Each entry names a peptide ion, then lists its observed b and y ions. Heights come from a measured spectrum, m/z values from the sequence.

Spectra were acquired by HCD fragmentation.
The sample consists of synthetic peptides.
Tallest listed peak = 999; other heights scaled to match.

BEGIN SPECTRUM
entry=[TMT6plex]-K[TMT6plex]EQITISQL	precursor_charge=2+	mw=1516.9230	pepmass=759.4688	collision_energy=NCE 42
> mz:132.102 ab:52 (y1+)
> mz:260.160 ab:39 (y2+)
> mz:347.193 ab:26 (y3+)
> mz:479.310 ab:675 (b4++)
> mz:529.834 ab:999 (b5++)
> mz:586.376 ab:143 (b6++)
> mz:587.428 ab:130 (b1+)
> mz:629.892 ab:91 (b7++)
> mz:716.471 ab:130 (b2+)
> mz:844.529 ab:221 (b3+)
> mz:957.613 ab:104 (b4+)
> mz:1058.661 ab:104 (b5+)
> mz:1171.745 ab:13 (b6+)
END SPECTRUM

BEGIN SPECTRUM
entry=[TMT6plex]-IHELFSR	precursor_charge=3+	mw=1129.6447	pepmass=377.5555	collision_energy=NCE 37
> mz:175.119 ab:360 (y1+)
> mz:205.113 ab:10 (y3++)
> mz:240.660 ab:380 (b2++)
> mz:262.151 ab:250 (y2+)
> mz:305.182 ab:140 (b3++)
> mz:343.254 ab:999 (b1+)
> mz:361.724 ab:20 (b4++)
> mz:394.706 ab:20 (y6++)
> mz:409.219 ab:400 (y3+)
> mz:480.313 ab:340 (b2+)
> mz:522.303 ab:210 (y4+)
> mz:609.356 ab:60 (b3+)
> mz:651.346 ab:90 (y5+)
END SPECTRUM

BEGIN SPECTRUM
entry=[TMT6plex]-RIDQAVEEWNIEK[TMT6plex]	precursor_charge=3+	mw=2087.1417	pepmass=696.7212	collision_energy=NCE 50
> mz:193.639 ab:90 (b1++)
> mz:307.695 ab:999 (b3++)
> mz:371.724 ab:270 (b4++)
> mz:376.276 ab:300 (y1+)
> mz:386.271 ab:160 (b1+)
> mz:407.243 ab:160 (b5++)
> mz:456.777 ab:60 (b6++)
> mz:499.355 ab:40 (b2+)
> mz:505.318 ab:250 (y2+)
> mz:521.298 ab:70 (b7++)
> mz:585.819 ab:10 (b8++)
> mz:614.382 ab:450 (b3+)
> mz:618.402 ab:80 (y3+)
> mz:732.445 ab:40 (y4+)
> mz:742.441 ab:160 (b4+)
> mz:813.478 ab:110 (b5+)
> mz:912.546 ab:30 (b6+)
> mz:1041.589 ab:50 (b7+)
> mz:1170.632 ab:20 (b8+)
END SPECTRUM